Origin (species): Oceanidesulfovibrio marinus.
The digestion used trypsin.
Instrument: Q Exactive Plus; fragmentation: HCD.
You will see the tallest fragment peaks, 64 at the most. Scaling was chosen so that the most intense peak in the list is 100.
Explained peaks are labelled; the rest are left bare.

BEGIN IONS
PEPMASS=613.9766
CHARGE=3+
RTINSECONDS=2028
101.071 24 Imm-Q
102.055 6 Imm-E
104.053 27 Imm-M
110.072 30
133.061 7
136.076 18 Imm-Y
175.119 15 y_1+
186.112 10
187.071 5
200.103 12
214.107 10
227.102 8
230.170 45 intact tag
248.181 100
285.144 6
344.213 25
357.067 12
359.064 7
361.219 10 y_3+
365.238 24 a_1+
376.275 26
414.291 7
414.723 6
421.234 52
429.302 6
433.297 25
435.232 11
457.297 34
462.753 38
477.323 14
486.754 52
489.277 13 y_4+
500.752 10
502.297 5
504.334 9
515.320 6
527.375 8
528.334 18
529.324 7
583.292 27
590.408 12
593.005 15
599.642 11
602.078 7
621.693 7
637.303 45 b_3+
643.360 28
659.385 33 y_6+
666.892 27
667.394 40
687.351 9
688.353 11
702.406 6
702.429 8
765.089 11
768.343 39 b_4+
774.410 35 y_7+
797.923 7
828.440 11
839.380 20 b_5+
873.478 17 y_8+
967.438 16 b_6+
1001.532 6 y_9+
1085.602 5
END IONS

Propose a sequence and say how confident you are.
(+229.16)-YEDMAQVDGLQSVR 99%

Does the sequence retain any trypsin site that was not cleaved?
Zero.

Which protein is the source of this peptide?
PNPLA domain-containing protein (E8L03_05415, A0ABX6NDT2), residues 40 to 53; number of other genes with the same peptide: 1.

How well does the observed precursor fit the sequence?
m/z (calc) = 613.9751; error = +2.4 ppm.

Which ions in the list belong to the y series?
y1, y3, y4, y6, y7, y8 and y9.